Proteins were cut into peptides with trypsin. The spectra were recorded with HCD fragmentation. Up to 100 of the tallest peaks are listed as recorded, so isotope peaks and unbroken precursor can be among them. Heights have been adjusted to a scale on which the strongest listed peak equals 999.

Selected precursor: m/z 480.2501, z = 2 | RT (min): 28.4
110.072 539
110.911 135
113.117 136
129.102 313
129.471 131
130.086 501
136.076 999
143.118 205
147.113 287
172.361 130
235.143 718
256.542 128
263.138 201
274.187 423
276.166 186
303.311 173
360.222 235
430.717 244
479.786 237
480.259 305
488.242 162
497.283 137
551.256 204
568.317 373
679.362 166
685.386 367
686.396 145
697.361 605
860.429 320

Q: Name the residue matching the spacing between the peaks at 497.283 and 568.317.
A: Difference 71.034, in line with alanine (A) (residue mass 71.037).

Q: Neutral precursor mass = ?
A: 958.486 Da = 2 × (m/z − 1.00728).

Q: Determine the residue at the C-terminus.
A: Lysine, K.

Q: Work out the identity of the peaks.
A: 147.113 is y1 +K, 360.222 is y3 +NV, 497.283 is y4 +H, 568.317 is y5 +A, 697.361 is y6 +E, 860.429 is y7 +Y, 430.717 is y7^2+, 263.138 is b2 +VY, 129.102 is y1-H2O, 130.086 is y1-NH3, 679.362 is y6-H2O, 235.143 is a2, 110.072 is Imm-H, 136.076 is Imm-Y

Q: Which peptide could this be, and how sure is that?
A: VYEAHNVK
How sure: 0.99

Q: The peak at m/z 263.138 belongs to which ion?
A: m/z: 263.138 | Ion: b2 | Description: the first 2 residues (VY), charge 1+

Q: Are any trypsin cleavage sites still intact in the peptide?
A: The peptide contains none.

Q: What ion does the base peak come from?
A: m/z 136.076 is assigned as Imm-Y, that is, the immonium ion of tyrosine.